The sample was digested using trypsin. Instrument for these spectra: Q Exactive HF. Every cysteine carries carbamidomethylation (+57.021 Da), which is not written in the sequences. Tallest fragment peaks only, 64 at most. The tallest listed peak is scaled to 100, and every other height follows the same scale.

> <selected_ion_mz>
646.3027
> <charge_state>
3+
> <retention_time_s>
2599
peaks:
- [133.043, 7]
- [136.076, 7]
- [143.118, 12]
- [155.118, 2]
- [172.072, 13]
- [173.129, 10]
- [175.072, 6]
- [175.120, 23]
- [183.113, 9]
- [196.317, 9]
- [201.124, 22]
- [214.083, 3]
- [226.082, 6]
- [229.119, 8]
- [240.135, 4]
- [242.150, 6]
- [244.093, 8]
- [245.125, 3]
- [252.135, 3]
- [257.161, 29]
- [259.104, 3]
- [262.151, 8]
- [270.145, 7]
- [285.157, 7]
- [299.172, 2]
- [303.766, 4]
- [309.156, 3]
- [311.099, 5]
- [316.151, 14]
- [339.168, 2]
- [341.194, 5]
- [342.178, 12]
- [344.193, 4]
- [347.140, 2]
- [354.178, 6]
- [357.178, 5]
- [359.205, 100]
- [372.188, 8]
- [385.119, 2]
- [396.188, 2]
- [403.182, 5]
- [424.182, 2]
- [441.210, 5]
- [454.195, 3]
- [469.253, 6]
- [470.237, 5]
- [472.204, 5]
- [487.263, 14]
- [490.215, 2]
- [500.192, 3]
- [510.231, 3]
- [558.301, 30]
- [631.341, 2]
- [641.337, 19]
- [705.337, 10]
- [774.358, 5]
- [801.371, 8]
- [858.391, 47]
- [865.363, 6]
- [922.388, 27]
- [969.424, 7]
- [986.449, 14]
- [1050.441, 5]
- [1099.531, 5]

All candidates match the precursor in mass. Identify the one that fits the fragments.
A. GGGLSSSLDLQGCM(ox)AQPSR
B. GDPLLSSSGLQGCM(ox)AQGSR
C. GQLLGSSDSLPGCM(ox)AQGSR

Final answer: A, GGGLSSSLDLQGCM(ox)AQPSR.

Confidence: 0.99
Peak identities: 133.043 -> immonium C(cam) | 172.072 -> b3+ | 173.129 -> int LS-CO | 175.072 -> int SS | 175.120 -> y1+ | 183.113 -> int LS-H2O | 201.124 -> int LS | 229.119 -> int LD | 242.150 -> int LQ | 245.125 -> y2-NH3+ | 257.161 -> a4+ | 262.151 -> y2+ | 285.157 -> b4+ | 299.172 -> int LQG | 316.151 -> int SLD | 341.194 -> y3-H2O+ | 342.178 -> y3-NH3+ | 344.193 -> a5+ | 347.140 -> int M(ox)AQ | 354.178 -> b5-H2O+ | 357.178 -> int DLQ | 359.205 -> y3+ | 372.188 -> b5+ | 403.182 -> int SSLD | 424.182 -> y7-H2O++ | 441.210 -> b6-H2O+ | 469.253 -> y4-H2O+ | 470.237 -> y4-NH3+ | 487.263 -> y4+ | 558.301 -> y5+ | 641.337 -> y6-CH4SO+ | 705.337 -> y6+ | 774.358 -> b9+ | 801.371 -> y7-CH4SO+ | 858.391 -> y8-CH4SO+ | 865.363 -> y7+ | 922.388 -> y8+ | 986.449 -> y9-CH4SO+ | 1050.441 -> y9+ | 1099.531 -> y10-CH4SO+